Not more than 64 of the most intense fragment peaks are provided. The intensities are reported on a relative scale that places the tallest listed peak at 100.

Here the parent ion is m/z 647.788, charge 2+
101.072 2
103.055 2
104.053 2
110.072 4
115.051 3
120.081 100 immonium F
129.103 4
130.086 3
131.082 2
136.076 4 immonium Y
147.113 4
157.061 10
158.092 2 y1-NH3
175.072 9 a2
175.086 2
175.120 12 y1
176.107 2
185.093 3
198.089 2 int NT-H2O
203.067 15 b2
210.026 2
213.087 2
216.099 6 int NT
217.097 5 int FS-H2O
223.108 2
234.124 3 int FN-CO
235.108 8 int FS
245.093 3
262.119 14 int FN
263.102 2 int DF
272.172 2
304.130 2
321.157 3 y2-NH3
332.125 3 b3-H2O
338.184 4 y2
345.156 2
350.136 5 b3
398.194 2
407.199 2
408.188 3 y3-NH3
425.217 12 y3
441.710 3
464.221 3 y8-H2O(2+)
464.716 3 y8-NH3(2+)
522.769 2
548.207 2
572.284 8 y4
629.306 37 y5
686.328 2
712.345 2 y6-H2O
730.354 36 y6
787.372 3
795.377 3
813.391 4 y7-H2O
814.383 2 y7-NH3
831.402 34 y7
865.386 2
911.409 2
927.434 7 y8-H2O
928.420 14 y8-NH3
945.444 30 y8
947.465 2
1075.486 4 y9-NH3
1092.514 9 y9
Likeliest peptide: SDFNTTGFSYR
Confidence in the match: 99%
Modifications: none | Calculated mass: 1293.5626 Da | Matched intensity: 83% | Bond coverage: 9 of 10 | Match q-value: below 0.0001 | Precursor neutral mass: 1293.561 Da

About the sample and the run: Species: Fusarium graminearum. Recorded for this sample: extract: stress granule-enriched fraction. The digestion used trypsin. The spectra were recorded on Q Exactive.